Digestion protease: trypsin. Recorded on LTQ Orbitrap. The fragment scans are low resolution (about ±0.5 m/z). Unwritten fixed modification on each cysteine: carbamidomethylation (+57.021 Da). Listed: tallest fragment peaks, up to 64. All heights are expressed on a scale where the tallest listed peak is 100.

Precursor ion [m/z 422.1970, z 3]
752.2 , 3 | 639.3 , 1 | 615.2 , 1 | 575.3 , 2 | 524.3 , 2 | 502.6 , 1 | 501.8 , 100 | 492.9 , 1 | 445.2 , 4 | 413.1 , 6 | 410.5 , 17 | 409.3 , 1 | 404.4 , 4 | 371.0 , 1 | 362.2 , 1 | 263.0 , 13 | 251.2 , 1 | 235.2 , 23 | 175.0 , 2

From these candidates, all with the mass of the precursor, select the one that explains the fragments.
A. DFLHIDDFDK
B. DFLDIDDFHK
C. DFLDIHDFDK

A. Totals of matched b and y ions: 9 for A, 4 for B and 7 for C.

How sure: very strong
Matched peaks: 524.3 y4, 639.3 y5, 752.2 y6, 445.2 y7++, 501.8 y8++, 235.2 a2, 263.0 b2 or y4++